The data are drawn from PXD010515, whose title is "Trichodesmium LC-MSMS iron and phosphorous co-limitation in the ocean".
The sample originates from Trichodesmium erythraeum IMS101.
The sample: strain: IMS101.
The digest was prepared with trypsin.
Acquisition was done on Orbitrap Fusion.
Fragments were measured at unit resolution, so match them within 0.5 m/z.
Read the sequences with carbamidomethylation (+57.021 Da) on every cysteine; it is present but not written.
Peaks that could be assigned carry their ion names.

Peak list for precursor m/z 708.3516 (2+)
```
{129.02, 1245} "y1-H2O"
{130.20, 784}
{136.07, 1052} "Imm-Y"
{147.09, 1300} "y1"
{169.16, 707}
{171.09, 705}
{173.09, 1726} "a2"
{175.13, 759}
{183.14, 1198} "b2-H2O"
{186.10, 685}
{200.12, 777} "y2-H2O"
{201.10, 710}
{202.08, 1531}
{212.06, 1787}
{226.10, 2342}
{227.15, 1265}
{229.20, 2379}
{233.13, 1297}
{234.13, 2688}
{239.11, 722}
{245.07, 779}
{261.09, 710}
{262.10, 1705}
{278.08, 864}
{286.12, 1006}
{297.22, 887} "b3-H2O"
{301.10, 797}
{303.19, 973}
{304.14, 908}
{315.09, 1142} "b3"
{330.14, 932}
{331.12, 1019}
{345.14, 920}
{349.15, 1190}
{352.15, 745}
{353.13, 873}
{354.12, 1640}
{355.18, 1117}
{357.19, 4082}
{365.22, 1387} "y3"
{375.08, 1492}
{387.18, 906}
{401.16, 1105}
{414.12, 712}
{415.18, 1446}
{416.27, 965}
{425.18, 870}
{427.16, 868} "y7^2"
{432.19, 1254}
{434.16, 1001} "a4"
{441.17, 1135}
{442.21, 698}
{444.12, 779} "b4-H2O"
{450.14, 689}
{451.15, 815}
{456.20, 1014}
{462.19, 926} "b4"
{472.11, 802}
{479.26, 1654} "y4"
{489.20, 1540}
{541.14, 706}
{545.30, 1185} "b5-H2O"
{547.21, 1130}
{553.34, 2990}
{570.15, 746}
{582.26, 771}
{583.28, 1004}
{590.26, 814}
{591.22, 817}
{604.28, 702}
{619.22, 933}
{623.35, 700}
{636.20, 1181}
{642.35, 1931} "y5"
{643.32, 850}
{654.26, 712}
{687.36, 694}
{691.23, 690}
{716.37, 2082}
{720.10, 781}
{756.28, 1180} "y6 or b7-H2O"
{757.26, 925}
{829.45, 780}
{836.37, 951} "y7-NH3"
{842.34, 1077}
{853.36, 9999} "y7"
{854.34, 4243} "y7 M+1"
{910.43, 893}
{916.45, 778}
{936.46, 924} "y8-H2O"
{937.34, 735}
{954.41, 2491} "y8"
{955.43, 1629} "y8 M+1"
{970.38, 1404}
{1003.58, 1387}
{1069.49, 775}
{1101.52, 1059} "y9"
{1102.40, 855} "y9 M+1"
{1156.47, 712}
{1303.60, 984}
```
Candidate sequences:
1) ISNFTPNYNFAK [very high]
Modified residues: none | Mass error: +0.4 ppm | Bonds covered: 7 of 11 | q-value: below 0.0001 | Observed mass: 1414.689 Da